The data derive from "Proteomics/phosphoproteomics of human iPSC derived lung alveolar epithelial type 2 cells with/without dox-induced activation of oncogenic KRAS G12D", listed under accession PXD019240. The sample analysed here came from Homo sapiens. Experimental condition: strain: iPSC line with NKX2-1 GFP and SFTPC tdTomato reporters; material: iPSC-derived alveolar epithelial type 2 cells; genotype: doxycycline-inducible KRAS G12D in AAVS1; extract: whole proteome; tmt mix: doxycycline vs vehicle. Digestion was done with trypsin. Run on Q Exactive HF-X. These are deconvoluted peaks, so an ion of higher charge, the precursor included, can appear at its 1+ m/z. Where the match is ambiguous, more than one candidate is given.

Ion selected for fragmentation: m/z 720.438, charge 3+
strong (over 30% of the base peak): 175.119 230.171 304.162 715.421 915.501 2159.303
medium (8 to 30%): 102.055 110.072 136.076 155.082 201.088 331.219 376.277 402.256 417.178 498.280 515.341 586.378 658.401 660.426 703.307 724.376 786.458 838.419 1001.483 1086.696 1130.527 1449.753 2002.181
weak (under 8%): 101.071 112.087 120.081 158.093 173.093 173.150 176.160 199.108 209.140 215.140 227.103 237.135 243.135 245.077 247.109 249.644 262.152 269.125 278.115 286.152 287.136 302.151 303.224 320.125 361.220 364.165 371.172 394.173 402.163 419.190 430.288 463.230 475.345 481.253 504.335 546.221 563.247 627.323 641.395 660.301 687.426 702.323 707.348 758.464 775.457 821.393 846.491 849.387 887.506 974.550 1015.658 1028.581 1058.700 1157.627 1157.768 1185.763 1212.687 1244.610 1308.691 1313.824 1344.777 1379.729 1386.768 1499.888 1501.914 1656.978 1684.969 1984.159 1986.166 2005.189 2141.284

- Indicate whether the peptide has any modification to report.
  Affirmative: a TMT 6/10/11-plex tag on the N-terminus, a TMT 6/10/11-plex tag on K5 and a TMT 6/10/11-plex tag on K14.

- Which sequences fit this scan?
  [TMT6plex]-TVLDK[TMT6plex]AVQADGQVK[TMT6plex]
Confidence: 0.99

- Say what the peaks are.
  2159.30 → p
230.17 → cleaved tag
586.38 → y3-NH3
376.28 → y1
660.43 → y4
331.22 → b1
1086.70 → b6
658.40 → b4
1185.76 → b7
1499.89 → b10
1501.91 → y10
1313.82 → b8
475.35 → y2
1684.97 → b12
430.29 → b2
846.49 → y6
1015.66 → b5
1058.70 → a6
1157.77 → a7
974.55 → y7
1656.98 → a12
775.46 → y5
303.22 → a1
101.07 → imm. Q

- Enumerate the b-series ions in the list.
  b1, b2, b4, b5, b6, b7, b8, b10 and b12.